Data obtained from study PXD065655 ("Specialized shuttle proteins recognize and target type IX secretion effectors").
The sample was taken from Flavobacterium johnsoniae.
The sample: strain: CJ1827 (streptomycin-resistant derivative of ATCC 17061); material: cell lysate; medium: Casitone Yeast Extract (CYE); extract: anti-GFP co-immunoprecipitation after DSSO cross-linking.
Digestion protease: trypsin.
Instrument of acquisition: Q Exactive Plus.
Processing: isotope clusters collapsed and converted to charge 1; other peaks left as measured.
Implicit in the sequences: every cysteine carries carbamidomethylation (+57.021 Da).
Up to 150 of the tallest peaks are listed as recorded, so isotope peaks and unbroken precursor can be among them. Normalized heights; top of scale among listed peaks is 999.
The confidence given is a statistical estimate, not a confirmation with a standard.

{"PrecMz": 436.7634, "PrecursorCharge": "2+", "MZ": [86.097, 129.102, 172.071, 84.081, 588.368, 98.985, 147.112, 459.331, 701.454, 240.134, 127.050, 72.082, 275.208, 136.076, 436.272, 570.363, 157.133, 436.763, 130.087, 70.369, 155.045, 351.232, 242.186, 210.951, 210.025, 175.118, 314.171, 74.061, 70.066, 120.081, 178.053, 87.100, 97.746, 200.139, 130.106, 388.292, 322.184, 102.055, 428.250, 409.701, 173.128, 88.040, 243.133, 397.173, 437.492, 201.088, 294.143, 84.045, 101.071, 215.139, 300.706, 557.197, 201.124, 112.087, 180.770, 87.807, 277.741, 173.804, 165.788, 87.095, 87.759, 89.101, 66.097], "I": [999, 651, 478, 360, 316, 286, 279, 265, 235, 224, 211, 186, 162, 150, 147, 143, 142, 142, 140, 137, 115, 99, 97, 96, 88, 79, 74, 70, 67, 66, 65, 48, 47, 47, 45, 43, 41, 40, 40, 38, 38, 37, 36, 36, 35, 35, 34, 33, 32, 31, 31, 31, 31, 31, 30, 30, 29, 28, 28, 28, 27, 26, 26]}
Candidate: GNIEALKK
Match probability: 99%
Other contenders: none
Elemental formula: C38H69N11O12
Calculated mass: 871.5127 Da
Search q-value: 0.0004
Order not shown by the fragments: G1-N2
Explained peaks:
147.112 → y1
275.208 → y2
388.292 → y3
459.331 → y4
588.368 → y5
701.454 → y6
351.232 → y6++
172.071 → b2
129.102 → y1-H2O
130.087 → y1-NH3
570.363 → y5-H2O
155.045 → b2-NH3
397.173 → b4-NH3
428.250 → p-NH3++
436.763 → p++
201.088 → int EA
215.139 → int IE-CO
242.186 → int LK
243.133 → int IE
314.171 → int IEA
84.045 → Imm-E-H2O
84.081 → Imm-K-NH3
86.097 → Imm-L/I
102.055 → Imm-E
87.100 → Imm-L/I M+1
130.106 → y1-H2O M+1